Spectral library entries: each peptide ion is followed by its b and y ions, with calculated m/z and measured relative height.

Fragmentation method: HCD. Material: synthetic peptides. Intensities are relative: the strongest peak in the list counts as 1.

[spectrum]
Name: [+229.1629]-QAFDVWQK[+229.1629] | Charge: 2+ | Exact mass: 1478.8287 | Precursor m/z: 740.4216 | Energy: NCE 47
mz=358.229 int=1.00 = b1,
mz=376.276 int=0.35 = y1,
mz=429.266 int=0.37 = b2,
mz=504.334 int=0.15 = y2,
mz=576.334 int=0.10 = b3,
mz=690.414 int=0.07 = y3,
mz=691.361 int=0.73 = b4,
mz=789.482 int=0.03 = y4,
mz=790.430 int=0.06 = b5,
mz=904.509 int=0.01 = y5

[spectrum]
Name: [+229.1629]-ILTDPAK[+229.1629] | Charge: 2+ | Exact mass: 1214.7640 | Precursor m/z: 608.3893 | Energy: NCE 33
mz=343.254 int=0.27 = b1,
mz=376.276 int=0.15 = y1,
mz=447.313 int=0.02 = y2,
mz=456.338 int=0.13 = b2,
mz=544.366 int=1.00 = y3,
mz=557.386 int=0.07 = b3,
mz=659.393 int=0.06 = y4,
mz=672.413 int=0.67 = b4,
mz=760.440 int=0.09 = y5,
mz=840.503 int=0.02 = b6,
mz=873.524 int=0.13 = y6

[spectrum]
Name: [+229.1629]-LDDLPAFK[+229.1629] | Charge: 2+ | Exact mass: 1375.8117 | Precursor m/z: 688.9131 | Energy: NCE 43
mz=343.254 int=0.16 = b1,
mz=376.276 int=0.32 = y1,
mz=458.281 int=0.29 = b2,
mz=523.344 int=0.18 = y2,
mz=573.308 int=1.00 = b3,
mz=594.381 int=0.06 = y3,
mz=686.392 int=0.15 = b4,
mz=691.434 int=0.33 = y4,
mz=783.445 int=0.04 = b5,
mz=804.518 int=0.08 = y5,
mz=854.482 int=0.05 = b6,
mz=919.545 int=0.03 = y6,
mz=1001.551 int=0.01 = b7,
mz=1034.572 int=0.01 = y7

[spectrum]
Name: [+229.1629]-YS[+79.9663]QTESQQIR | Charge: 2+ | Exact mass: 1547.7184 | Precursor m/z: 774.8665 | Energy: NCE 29
mz=175.119 int=0.98 = y1,
mz=288.203 int=0.25 = y2,
mz=393.234 int=1.00 = b1,
mz=416.262 int=0.23 = y3,
mz=544.320 int=0.18 = y4,
mz=560.232 int=0.32 = b2,
mz=631.352 int=0.97 = y5,
mz=688.290 int=0.09 = b3,
mz=760.395 int=0.39 = y6,
mz=789.338 int=0.10 = b4,
mz=861.442 int=0.44 = y7,
mz=918.381 int=0.26 = b5,
mz=989.501 int=0.86 = y8,
mz=1005.413 int=0.06 = b6,
mz=1133.471 int=0.07 = b7,
mz=1156.499 int=0.11 = y9,
mz=1261.530 int=0.15 = b8,
mz=1374.614 int=0.13 = b9

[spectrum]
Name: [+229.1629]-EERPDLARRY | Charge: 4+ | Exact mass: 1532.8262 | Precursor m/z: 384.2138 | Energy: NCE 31
mz=182.081 int=0.03 = y1,
mz=283.164 int=0.02 = y4^2,
mz=297.500 int=0.06 = y7^3,
mz=322.682 int=0.19 = b3^2,
mz=339.706 int=0.75 = y5^2,
mz=349.533 int=0.12 = y8^3,
mz=359.213 int=0.38 = b1,
mz=392.548 int=0.40 = y9^3,
mz=397.219 int=0.10 = y6^2,
mz=399.558 int=0.05 = b8^3,
mz=428.722 int=1.00 = b5^2,
mz=445.746 int=0.49 = y7^2,
mz=485.264 int=0.09 = b6^2,
mz=488.255 int=0.16 = b2,
mz=494.283 int=0.02 = y3,
mz=520.782 int=0.04 = b7^2,
mz=598.833 int=0.03 = b8^2

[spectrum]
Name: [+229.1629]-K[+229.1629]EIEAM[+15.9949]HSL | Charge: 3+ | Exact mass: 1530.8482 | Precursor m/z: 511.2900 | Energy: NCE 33
mz=110.071 int=0.74 = imm. H,
mz=132.102 int=0.06 = y1,
mz=219.134 int=0.31 = y2,
mz=294.218 int=0.03 = b1^2,
mz=356.193 int=0.13 = y3,
mz=358.739 int=0.10 = b2^2,
mz=415.281 int=0.06 = b3^2,
mz=479.802 int=0.28 = b4^2,
mz=515.321 int=0.71 = b5^2,
mz=574.265 int=0.01 = y5,
mz=588.839 int=1.00 = b6^2,
mz=657.368 int=0.12 = b7^2,
mz=1029.635 int=0.01 = b5,
mz=1176.670 int=0.02 = b6

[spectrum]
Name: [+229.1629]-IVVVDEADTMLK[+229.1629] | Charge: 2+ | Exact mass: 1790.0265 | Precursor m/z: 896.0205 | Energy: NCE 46
mz=343.254 int=1.00 = b1,
mz=376.276 int=0.42 = y1,
mz=442.323 int=0.75 = b2,
mz=489.360 int=0.20 = y2,
mz=541.391 int=0.37 = b3,
mz=620.400 int=0.06 = y3,
mz=640.460 int=0.09 = b4,
mz=721.448 int=0.10 = y4,
mz=755.486 int=0.20 = b5,
mz=836.475 int=0.02 = y5,
mz=884.529 int=0.05 = b6,
mz=955.566 int=0.02 = b7,
mz=1036.555 int=0.02 = y7

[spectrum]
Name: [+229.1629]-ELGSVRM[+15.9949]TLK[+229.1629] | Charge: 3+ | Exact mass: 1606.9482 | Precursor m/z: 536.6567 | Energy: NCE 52
mz=359.213 int=1.00 = b1,
mz=376.276 int=0.84 = y1,
mz=436.264 int=0.08 = b6^2,
mz=472.297 int=0.42 = b2,
mz=489.360 int=0.95 = y2,
mz=529.318 int=0.67 = b3,
mz=590.407 int=0.26 = y3,
mz=616.350 int=0.93 = b4,
mz=715.419 int=0.22 = b5,
mz=1232.687 int=0.08 = b9

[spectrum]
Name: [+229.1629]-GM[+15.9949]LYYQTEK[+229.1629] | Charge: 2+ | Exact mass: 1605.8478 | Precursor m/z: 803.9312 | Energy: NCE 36
mz=287.192 int=0.36 = b1,
mz=376.276 int=1.00 = y1,
mz=434.227 int=0.26 = b2,
mz=505.318 int=0.48 = y2,
mz=547.311 int=0.18 = b3,
mz=606.366 int=0.70 = y3,
mz=710.374 int=0.27 = b4,
mz=734.425 int=0.57 = y4,
mz=873.438 int=0.12 = b5,
mz=897.488 int=0.84 = y5,
mz=1001.496 int=0.13 = b6,
mz=1060.551 int=0.55 = y6,
mz=1102.544 int=0.03 = b7,
mz=1173.635 int=0.27 = y7,
mz=1231.587 int=0.10 = b8

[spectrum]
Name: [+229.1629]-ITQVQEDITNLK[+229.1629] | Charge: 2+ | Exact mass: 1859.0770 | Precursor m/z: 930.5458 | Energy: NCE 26
mz=343.254 int=1.00 = b1,
mz=376.276 int=0.76 = y1,
mz=444.302 int=0.32 = b2,
mz=489.360 int=0.25 = y2,
mz=572.361 int=0.51 = b3,
mz=603.403 int=0.27 = y3,
mz=671.429 int=0.71 = b4,
mz=704.450 int=0.50 = y4,
mz=759.422 int=0.04 = y11^2,
mz=799.488 int=0.34 = b5,
mz=817.534 int=0.80 = y5,
mz=928.530 int=0.39 = b6,
mz=932.561 int=0.34 = y6,
mz=1043.557 int=0.93 = b7,
mz=1061.604 int=0.30 = y7,
mz=1156.641 int=0.36 = b8,
mz=1189.663 int=0.67 = y8,
mz=1257.689 int=0.19 = b9,
mz=1288.731 int=0.33 = y9,
mz=1371.732 int=0.20 = b10,
mz=1416.790 int=0.19 = y10,
mz=1484.816 int=0.38 = b11,
mz=1517.837 int=0.76 = y11

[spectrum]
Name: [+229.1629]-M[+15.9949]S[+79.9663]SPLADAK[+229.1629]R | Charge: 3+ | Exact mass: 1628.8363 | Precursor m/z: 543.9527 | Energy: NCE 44
mz=175.119 int=0.47 = y1,
mz=302.211 int=1.00 = y3^2,
mz=359.724 int=0.06 = y4^2,
mz=377.206 int=0.03 = b1,
mz=395.243 int=0.05 = y5^2,
mz=451.785 int=0.02 = y6^2,
mz=500.311 int=0.27 = y7^2,
mz=543.827 int=0.27 = y8^2,
mz=603.414 int=0.09 = y3,
mz=718.441 int=0.03 = y4,
mz=789.478 int=0.08 = y5,
mz=902.562 int=0.04 = y6,
mz=999.615 int=0.07 = y7

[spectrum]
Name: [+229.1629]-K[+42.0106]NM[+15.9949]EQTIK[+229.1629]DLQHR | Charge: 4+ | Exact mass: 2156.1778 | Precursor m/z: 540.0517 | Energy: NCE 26
mz=156.593 int=0.02 = y2^2,
mz=175.119 int=0.07 = y1,
mz=257.663 int=0.10 = b2^2,
mz=277.164 int=0.08 = y4^2,
mz=312.178 int=0.05 = y2,
mz=331.181 int=0.58 = b3^2,
mz=334.677 int=0.02 = y5^2,
mz=380.235 int=0.04 = y7^3,
mz=395.702 int=0.44 = b4^2,
mz=400.276 int=0.06 = b1,
mz=413.917 int=0.06 = y8^3,
mz=440.236 int=0.09 = y3,
mz=456.603 int=0.07 = y9^3,
mz=459.731 int=0.13 = b5^2,
mz=497.286 int=0.02 = b8^3,
mz=499.618 int=0.03 = y10^3,
mz=510.255 int=0.17 = b6^2,
mz=513.306 int=0.42 = y6^2,
mz=514.319 int=0.37 = b2,
mz=548.629 int=0.05 = y11^3,
mz=553.320 int=0.07 = y4,
mz=569.848 int=0.43 = y7^2,
mz=620.372 int=1.00 = y8^2,
mz=661.354 int=0.11 = b3,
mz=661.696 int=0.01 = b12^3,
mz=668.347 int=0.06 = y5,
mz=684.401 int=0.45 = y9^2,
mz=748.923 int=0.15 = y10^2,
mz=790.397 int=0.09 = b4,
mz=802.940 int=0.03 = b9^2,
mz=918.455 int=0.02 = b5,
mz=1019.503 int=0.01 = b6

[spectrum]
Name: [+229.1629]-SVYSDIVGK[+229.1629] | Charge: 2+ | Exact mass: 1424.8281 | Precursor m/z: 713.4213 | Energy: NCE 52
mz=317.202 int=1.00 = b1,
mz=376.276 int=0.08 = y1,
mz=416.271 int=0.26 = b2,
mz=433.297 int=0.15 = y2,
mz=532.366 int=0.06 = y3,
mz=579.334 int=0.08 = b3,
mz=645.450 int=0.01 = y4,
mz=666.366 int=0.04 = b4,
mz=781.393 int=0.24 = b5